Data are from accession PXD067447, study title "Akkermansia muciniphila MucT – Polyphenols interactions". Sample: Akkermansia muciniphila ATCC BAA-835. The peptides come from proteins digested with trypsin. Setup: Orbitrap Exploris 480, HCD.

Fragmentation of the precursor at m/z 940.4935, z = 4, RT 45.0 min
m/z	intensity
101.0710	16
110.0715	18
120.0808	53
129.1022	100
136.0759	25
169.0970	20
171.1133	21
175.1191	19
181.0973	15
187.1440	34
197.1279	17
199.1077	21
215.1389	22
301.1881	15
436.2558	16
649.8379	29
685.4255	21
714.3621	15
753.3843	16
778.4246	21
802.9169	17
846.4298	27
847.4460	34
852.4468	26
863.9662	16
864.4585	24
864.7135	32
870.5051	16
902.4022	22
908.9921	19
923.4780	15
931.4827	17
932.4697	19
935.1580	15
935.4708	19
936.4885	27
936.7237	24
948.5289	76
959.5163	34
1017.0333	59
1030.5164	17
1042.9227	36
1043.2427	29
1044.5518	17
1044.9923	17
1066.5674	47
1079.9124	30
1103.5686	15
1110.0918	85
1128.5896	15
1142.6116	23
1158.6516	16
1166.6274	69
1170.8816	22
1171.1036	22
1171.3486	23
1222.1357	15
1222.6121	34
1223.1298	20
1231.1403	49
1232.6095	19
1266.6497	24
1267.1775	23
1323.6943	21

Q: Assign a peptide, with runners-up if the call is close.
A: TLKSALANAENNAELSVDTLVVKSVMVDEGPTMRR
Estimated confidence: 99%

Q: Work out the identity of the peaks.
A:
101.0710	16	?
110.0715	18	?
120.0808	53	?
129.1022	100	?
136.0759	25	?
169.0970	20	?
171.1133	21	int PT-CO
175.1191	19	y1
181.0973	15	int PT-H2O
187.1440	34	a2
197.1279	17	b2-H2O
199.1077	21	int PT
215.1389	22	b2
301.1881	15	?
436.2558	16	?
649.8379	29	b13 2+
685.4255	21	b7
714.3621	15	b14 2+
753.3843	16	y13 2+
778.4246	21	?
802.9169	17	y14 2+
846.4298	27	y7
847.4460	34	?
852.4468	26	y15 2+
863.9662	16	?
864.4585	24	?
864.7135	32	?
870.5051	16	b9
902.4022	22	?
908.9921	19	y16 2+
923.4780	15	?
931.4827	17	?
932.4697	19	?
935.1580	15	?
935.4708	19	?
936.4885	27	?
936.7237	24	?
948.5289	76	?
959.5163	34	y17 2+
1017.0333	59	y18 2+
1030.5164	17	?
1042.9227	36	?
1043.2427	29	?
1044.5518	17	?
1044.9923	17	?
1066.5674	47	y19 2+
1079.9124	30	?
1103.5686	15	?
1110.0918	85	y20 2+
1128.5896	15	?
1142.6116	23	?
1158.6516	16	?
1166.6274	69	y21 2+
1170.8816	22	?
1171.1036	22	?
1171.3486	23	?
1222.1357	15	y22-H2O 2+
1222.6121	34	?
1223.1298	20	?
1231.1403	49	y22 2+
1232.6095	19	?
1266.6497	24	y23 2+
1267.1775	23	?
1323.6943	21	y24 2+

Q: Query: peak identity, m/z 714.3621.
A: m/z 714.3621 represents b14 2+, namely the first 14 residues (TLKSALANAENNAE), charge 2+.

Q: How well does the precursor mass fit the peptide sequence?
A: The m/z calculates to 940.4908, so the error is +2.8 ppm.

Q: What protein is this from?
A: Large ribosomal subunit protein uL22 (rplV, B2UMT4), residues 50 to 84.